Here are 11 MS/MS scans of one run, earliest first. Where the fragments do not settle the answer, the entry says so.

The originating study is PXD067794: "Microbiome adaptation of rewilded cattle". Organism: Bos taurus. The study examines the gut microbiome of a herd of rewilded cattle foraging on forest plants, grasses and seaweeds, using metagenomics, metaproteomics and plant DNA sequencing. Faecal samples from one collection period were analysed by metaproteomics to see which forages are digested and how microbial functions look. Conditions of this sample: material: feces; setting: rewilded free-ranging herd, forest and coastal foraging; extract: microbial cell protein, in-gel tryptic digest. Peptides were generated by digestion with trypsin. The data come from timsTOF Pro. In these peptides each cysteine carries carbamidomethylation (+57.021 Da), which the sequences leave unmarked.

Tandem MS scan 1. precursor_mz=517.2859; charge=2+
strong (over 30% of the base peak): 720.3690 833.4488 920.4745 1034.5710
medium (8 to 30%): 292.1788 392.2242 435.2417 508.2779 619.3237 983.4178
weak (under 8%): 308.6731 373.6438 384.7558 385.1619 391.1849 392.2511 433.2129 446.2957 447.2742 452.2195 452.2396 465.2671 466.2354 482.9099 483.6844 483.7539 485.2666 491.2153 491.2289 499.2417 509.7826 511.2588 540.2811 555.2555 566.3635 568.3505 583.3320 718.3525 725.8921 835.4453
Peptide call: LSITKDNSR
Match confidence: high, 90%
Also possible: LSITRDNSK, very low, 10%
The fragments do not clearly separate these candidates.
Modified residues: none; Chemical formula: C42H76N14O16; Intensity explained: 38%
Peak identities (best match):
491.2153	y4
508.2779	parent-H2O²⁺
619.3237	y5
720.3690	y6
833.4488	y7
920.4745	y8

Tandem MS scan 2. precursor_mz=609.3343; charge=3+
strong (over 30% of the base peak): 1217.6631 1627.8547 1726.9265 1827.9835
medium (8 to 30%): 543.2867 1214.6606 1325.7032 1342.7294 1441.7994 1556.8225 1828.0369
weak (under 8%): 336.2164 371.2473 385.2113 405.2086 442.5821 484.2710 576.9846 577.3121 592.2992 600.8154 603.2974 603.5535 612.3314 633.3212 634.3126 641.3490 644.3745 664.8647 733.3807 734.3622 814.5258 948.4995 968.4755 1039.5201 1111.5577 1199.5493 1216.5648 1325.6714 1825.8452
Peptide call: VVADVQPCKGKVEAVAR
Match confidence: very high, 99%
Modified residues: only the fixed ones; Chemical formula: C78H136N24O24S; Intensity explained: 55%
Peak identities:
385.2113	b4
484.2710	b5
543.2867	y15³⁺
612.3314	b6
641.3490	b12²⁺
644.3745	y6
1214.6606	y11
1325.7032	y12-NH3
1342.7294	y12
1441.7994	y13
1556.8225	y14
1627.8547	y15
1726.9265	y16

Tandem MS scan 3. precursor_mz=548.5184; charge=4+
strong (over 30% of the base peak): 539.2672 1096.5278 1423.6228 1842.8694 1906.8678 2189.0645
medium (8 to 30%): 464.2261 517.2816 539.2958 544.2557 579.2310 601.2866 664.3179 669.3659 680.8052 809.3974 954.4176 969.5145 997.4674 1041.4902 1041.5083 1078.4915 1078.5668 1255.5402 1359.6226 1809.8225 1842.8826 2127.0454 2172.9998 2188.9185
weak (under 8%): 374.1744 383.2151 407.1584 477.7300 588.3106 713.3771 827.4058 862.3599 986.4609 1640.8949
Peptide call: VGKPGSNKPAVFM[Oxidation]DCGFHAR
Match confidence: high, 90%
Modified residues: oxidation on M13; Chemical formula: C95H147N29O27S2; Intensity explained: 36%
Peak identities:
374.1744	y6²⁺
383.2151	y3
544.2557	parent-NH3⁴⁺
862.3599	y7
1255.5402	y10
1359.6226	y12-CH4SO
1423.6228	y12
1809.8225	y16
1842.8694	y17-CH4SO
1906.8678	y17

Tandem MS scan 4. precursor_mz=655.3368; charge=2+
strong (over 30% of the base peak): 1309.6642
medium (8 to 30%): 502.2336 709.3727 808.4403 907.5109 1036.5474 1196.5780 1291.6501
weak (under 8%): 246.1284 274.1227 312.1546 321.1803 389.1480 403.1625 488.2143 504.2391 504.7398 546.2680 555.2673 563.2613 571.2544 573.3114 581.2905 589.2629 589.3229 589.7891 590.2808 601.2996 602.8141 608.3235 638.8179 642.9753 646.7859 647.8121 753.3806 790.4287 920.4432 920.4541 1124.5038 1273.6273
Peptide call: ICEVVTSTVSSK
Match confidence: very high, 99%
Modified residues: only the fixed ones; Chemical formula: C54H96N14O21S; Intensity explained: 82%
Peak identities:
246.1284	a2
274.1227	b2
321.1803	y3
389.1480	internal CEV
403.1625	b3
488.2143	internal CEVV
502.2336	b4
589.7891	y11-H2O²⁺
590.2808	y11-NH3²⁺
601.2996	b5
608.3235	y6
709.3727	y7
790.4287	y8-H2O
808.4403	y8
907.5109	y9
1036.5474	y10
1196.5780	y11
1309.6642	parent

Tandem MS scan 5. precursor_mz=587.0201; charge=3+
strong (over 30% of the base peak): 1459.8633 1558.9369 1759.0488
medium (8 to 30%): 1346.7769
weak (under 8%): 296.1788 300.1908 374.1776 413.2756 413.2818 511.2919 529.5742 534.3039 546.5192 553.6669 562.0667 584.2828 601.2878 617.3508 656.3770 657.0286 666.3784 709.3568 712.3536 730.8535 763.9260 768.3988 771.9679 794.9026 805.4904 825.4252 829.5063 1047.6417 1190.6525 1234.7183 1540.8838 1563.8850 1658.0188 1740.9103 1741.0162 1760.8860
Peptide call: TVVLLADNKKNVVAFK
Match confidence: high, 90%
Modified residues: none; Chemical formula: C81H139N21O22; Intensity explained: 81%
Peak identities:
300.1908	b3
413.2756	b4
617.3508	y11²⁺
805.4904	y7
829.5063	y15²⁺
1047.6417	y9
1346.7769	y12
1459.8633	y13
1558.9369	y14
1658.0188	y15
1759.0488	parent

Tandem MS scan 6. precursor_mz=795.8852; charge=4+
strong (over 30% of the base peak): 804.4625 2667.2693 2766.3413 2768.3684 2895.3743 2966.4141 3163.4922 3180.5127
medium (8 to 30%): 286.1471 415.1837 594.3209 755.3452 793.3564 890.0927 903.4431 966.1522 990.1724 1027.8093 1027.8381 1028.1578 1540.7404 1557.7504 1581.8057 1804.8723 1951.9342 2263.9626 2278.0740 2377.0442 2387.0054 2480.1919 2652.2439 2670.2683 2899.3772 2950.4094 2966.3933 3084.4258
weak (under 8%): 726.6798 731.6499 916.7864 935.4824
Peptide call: VDAEVWKQGDTFSCM[Oxidation]VGHEALPLAFTQK
Match confidence: high, 90%
Modified residues: oxidation on M15; Chemical formula: C141H214N36O44S2; Intensity explained: 58%
Peak identities:
415.1837	b4
594.3209	y5
731.6499	b19³⁺
804.4625	y7
1027.8093	y27³⁺
1804.8723	y16
1951.9342	y17
2263.9626	b20
2377.0442	b21
2667.2693	y23
2766.3413	y24
2895.3743	y25
2966.4141	y26
3180.5127	parent

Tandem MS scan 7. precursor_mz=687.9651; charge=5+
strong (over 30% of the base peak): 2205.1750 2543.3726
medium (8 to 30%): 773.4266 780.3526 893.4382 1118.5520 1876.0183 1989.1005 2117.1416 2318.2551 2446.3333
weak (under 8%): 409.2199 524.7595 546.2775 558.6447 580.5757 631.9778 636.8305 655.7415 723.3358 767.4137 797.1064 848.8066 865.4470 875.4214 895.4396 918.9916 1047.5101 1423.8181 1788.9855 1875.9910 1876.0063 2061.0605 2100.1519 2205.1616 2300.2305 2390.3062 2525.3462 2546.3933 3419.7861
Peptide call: AVEHLDDLPGALSELSDLHAHKLRVDPVNFK
Match confidence: high, 90%
Modified residues: none; Chemical formula: C153H243N43O47; Intensity explained: 78%
Peak identities:
773.4266	y20³⁺
780.3526	b7
797.1064	y21³⁺
865.4470	a8
875.4214	b8-H2O
893.4382	b8
1047.5101	b10
1118.5520	b11
1423.8181	y12
1788.9855	y15
1876.0183	y16
1989.1005	y17
2100.1519	y18-H2O
2205.1750	y19
2318.2551	y20
2446.3333	y22
2525.3462	y23-H2O
2543.3726	y23

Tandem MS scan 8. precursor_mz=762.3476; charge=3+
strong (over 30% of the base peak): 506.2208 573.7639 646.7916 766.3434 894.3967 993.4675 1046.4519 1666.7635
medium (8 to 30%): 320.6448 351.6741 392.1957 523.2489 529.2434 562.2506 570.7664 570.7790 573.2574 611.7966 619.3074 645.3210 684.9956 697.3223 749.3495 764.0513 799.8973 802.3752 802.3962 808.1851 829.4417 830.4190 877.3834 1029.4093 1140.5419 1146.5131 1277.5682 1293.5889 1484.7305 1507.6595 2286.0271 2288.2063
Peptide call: LQGM[Oxidation]ENLEDVFVQM[Oxidation]LDESR
Match confidence: high, 90%
Modified residues: oxidation on M4 and oxidation on M14; Chemical formula: C95H153N25O36S2; Intensity explained: 54%
Peak identities:
506.2208	y4
562.2506	y9-NH3²⁺
570.7664	y9²⁺
611.7966	y10-NH3²⁺
619.3074	y5
766.3434	y6
802.3752	b7
877.3834	y7-NH3
894.3967	y7
993.4675	y8
1029.4093	b9-NH3
1046.4519	b9
1140.5419	y9
1666.7635	b14

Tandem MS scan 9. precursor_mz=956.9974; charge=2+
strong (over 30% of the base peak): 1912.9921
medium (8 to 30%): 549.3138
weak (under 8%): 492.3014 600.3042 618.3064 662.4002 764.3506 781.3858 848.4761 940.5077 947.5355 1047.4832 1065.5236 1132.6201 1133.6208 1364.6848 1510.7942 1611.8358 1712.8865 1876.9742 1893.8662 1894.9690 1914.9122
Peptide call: LSTTTNYGQVWIGGFIR
Match confidence: very high, 99%
Modified residues: none; Chemical formula: C88H133N23O25; Intensity explained: 89%
Peak identities:
492.3014	y4
549.3138	y5
600.3042	b6-H2O
618.3064	b6
662.4002	y6
764.3506	b7-NH3
781.3858	b7
848.4761	y7
947.5355	y8
1065.5236	b10
1132.6201	y10
1133.6208	y10 13C
1364.6848	b12
1510.7942	y13
1611.8358	y14
1712.8865	y15
1912.9921	parent

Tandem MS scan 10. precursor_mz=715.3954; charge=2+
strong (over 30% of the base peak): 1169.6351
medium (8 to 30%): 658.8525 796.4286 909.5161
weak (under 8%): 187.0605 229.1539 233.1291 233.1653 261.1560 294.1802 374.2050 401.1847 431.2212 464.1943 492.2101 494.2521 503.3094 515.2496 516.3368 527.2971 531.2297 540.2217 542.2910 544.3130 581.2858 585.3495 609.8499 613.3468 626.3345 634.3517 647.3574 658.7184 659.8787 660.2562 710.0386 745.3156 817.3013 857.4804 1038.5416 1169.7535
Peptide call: no confident match

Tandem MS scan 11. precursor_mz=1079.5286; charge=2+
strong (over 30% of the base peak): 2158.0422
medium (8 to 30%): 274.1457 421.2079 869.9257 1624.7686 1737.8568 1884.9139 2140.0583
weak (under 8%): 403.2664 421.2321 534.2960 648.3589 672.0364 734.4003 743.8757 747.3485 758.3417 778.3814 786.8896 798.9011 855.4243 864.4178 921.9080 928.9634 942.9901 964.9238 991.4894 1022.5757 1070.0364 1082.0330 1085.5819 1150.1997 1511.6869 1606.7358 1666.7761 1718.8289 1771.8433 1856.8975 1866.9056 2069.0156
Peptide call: IYHGSEADSIFSGFLIFPSA
Match confidence: high, 90%
Modified residues: none; Chemical formula: C102H144N22O30; Intensity explained: 38%
Peak identities:
421.2079	y4
534.2960	y5
747.3485	b14-H2O²⁺
758.3417	b7
991.4894	b18²⁺
1085.5819	y10
1511.6869	b14
1606.7358	b15-H2O
1624.7686	b15
1737.8568	b16
1866.9056	b17-H2O
1884.9139	b17
2069.0156	b19